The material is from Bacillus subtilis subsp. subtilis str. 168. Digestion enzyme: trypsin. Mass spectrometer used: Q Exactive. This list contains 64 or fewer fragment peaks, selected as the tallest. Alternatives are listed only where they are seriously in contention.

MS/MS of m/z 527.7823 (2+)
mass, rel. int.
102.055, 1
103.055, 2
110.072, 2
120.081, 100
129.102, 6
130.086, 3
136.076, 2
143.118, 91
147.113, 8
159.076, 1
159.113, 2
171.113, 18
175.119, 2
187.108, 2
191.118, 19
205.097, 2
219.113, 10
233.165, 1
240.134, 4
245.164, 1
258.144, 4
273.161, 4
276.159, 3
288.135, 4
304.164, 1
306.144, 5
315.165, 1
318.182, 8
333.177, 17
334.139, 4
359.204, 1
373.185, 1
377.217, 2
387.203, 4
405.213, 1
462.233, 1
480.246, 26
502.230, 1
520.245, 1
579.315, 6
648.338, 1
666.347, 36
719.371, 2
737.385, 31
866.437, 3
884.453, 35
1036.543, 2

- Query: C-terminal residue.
  Lysine [K].

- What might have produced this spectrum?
  GIFASVFGEK
Match confidence: 99%

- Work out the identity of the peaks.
  120.081 is Imm-F, 143.118 is a2+, 666.347 is y6+, 884.453 is y8+, 737.385 is y7+, 480.246 is y4+, 191.118 is internal FA-CO, 171.113 is b2+, 333.177 is y3+, 219.113 is internal FA, 147.113 is y1+, 318.182 is b3+, 579.315 is y5+, 129.102 is y1-H2O+, 306.144 is internal FAS, 258.144 is y2-H2O+, 288.135 is internal FAS-H2O, 334.139 is internal FGE, 866.437 is y8-H2O+, 130.086 is y1-NH3+, 276.159 is y2+, 719.371 is y7-H2O+, 159.113 is internal SV-CO, 205.097 is internal FG, 187.108 is internal SV, 405.213 is internal FASV, 315.165 is y3-H2O+, 159.076 is internal AS, 648.338 is y6-H2O+, 102.055 is Imm-E, 462.233 is y4-H2O+, 304.164 is internal VFG